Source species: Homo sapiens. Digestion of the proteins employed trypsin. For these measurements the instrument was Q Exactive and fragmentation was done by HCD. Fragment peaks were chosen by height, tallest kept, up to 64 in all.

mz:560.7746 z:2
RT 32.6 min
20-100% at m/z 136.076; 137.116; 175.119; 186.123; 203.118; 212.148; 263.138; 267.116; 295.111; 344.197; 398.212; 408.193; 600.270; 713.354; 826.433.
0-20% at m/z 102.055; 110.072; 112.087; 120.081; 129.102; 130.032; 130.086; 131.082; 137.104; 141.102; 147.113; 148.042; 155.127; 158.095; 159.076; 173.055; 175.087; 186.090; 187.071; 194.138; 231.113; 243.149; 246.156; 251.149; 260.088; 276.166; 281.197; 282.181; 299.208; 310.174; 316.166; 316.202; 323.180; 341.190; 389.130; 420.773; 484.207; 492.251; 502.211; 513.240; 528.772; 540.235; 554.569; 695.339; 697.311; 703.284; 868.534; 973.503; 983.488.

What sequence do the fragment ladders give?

Precursor m/z 560.7746 at 2+ works out to 1119.535 Da neutral mass.

We read the y series from the C-terminus, starting from water plus a proton (19.018):
y1 155.127: +136.109 = K(+8.01)
y2 212.148: +57.021 = G
y3 341.190: +129.042 = E
y4 398.212: +57.022 = G
y5 513.240: +115.028 = D
y6 600.270: +87.030 = S
y7 713.354: +113.084 = L/I
y8 826.433: +113.079 = L/I
y9 973.503: +147.070 = F
From the final y ion to the full peptide (MH+): 147.04 = M(+15.99)

b fragments, read from the N-terminus, starting with one proton (1.007):
b2 295.111: +294.104 = a gap consistent with F + M(+15.99), or M + Y
b3 408.193: +113.082 = L/I

The sequence assigned to this spectrum is M(+15.99)FILSDGEGK(+8.01), and its computed mass is 1119.536 Da. The masses do not tell L from I, so that choice is not read from the ladders.

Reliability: very high, 99%
Peaks accounted for: 102.055 E immonium, 120.081 F immonium, 137.116 y1-H2O, 155.127 y1, 159.076 int(GE-CO), 173.055 int(DG), 187.071 int(GE), 194.138 y2-H2O, 212.148 y2, 231.113 b2-CH4SO, 260.088 int(SDG), 267.116 a2, 295.111 b2, 323.180 y3-H2O, 341.190 y3, 344.197 b3-CH4SO, 389.130 int(SDGE), 398.212 y4, 408.193 b3, 513.240 y5, 528.772 prec-CH4SO^2, 600.270 y6, 695.339 y7-H2O, 713.354 y7, 826.433 y8, 973.503 y9